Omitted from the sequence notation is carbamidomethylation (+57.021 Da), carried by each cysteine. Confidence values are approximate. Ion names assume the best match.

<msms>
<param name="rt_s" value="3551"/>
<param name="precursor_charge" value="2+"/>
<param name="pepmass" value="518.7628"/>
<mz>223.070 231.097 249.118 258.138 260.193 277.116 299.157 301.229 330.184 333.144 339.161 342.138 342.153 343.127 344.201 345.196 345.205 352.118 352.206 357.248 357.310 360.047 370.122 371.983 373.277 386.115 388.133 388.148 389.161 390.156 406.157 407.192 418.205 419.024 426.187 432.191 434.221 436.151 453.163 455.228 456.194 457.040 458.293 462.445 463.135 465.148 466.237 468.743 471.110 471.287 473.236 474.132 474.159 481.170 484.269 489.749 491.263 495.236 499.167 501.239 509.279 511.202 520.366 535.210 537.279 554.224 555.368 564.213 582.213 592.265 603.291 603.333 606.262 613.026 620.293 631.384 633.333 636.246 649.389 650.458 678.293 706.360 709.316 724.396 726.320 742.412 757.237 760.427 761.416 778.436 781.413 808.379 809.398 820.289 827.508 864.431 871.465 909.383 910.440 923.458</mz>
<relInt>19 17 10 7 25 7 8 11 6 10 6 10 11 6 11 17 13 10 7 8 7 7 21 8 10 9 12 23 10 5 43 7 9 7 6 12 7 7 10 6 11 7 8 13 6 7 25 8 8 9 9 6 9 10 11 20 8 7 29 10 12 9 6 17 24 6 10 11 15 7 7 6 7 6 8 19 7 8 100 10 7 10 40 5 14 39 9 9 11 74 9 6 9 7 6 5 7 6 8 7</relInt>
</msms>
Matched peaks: y2 260.19, y3 373.28, y5 649.39, y6 778.44, b3 388.13, y5-H2O 631.38, y6-H2O 760.43, y6-NH3 761.42, b3-H2O 370.12, b4-H2O 499.17, a2 231.10, int. EEF-H2O 388.15, int. EEF 406.16
Proposed sequence: EEEEFILK - 0.98
PTMs: none; Calculated mass: 1035.5124 Da; Precursor error: -1.3 ppm; Matched intensity: 31%; Bonds covered: 4 of 7; Source protein: ATP synthase subunit K, mitochondrial (atp19, C6Y4A3); Residues: 55-62; Organism: Schizosaccharomyces pombe; Measured neutral mass: 1035.511 Da; Order not shown by the fragments: E4-F5, L7-K8

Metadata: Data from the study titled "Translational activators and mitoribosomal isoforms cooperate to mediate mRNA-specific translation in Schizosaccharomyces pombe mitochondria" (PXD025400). Biological source: Schizosaccharomyces pombe 927. Anti-cMyc immunoprecipitation from mitochondria (Mg2+), short SDS-PAGE migration, Coomassie staining, in-gel trypsin digestion; nanoElute C18 Aurora column 100 min gradient, timsTOF Pro PASEF DDA, m/z 100-1700. Experimental condition: material: mitochondria; extract: anti-cMyc immunoprecipitate. Cleaved with trypsin. Data were collected on timsTOF Pro.